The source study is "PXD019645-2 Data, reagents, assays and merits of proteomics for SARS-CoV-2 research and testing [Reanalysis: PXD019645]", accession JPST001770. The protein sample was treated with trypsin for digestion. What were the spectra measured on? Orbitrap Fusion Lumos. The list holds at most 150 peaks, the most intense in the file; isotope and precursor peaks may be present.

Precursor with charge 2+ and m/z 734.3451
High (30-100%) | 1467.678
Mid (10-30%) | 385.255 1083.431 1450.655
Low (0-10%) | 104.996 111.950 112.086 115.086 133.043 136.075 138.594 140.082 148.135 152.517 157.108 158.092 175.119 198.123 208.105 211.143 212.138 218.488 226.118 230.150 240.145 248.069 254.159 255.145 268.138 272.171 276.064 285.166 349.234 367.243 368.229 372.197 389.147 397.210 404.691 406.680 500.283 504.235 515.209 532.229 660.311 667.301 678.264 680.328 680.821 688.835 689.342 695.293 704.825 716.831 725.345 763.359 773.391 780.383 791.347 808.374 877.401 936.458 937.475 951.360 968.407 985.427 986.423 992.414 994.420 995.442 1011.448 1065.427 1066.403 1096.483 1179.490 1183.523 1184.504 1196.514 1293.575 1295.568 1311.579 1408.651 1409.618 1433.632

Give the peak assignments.
1467.678 p, 1083.431 b8, 385.255 y3, 1066.403 b8-NH3, 255.145 y2-NH3, 175.119 y1, 1196.514 b9, 1311.579 y10, 272.171 y2, 157.108 y1-H2O, 808.374 b6, 695.293 b5, 1183.523 y9, 1293.575 b10, 725.345 p-H2O^2, 112.086 immonium R-NH3, 276.064 internal C[+57.0215]D, 1096.483 y8, 532.229 b4, 968.407 b7, 136.075 immonium Y, 368.229 y3-NH3, 660.311 y5, 158.092 y1-NH3, 773.391 y6, 389.147 internal LC[+57.0215]D, 500.283 y4, 780.383 a6, 1065.427 b8-H2O, 678.264 b5-NH3, 791.347 b6-NH3, 936.458 y7, 268.138 b2-NH3, 367.243 y3-H2O, 133.043 immonium C(cam), 667.301 a5, 1179.490 b9-NH3, 404.691 b6^2, 285.166 b2, 504.235 a4, 254.159 y2-H2O, 248.069 internal SC[+57.0215], 372.197 b3, 211.143 internal LP

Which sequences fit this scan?
RQSC[+57.0215]YLC[+57.0215]DLPR
Assignment confidence: 99%

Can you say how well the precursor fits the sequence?
With a calculated m/z of 734.3452, the error comes to -0.1 ppm.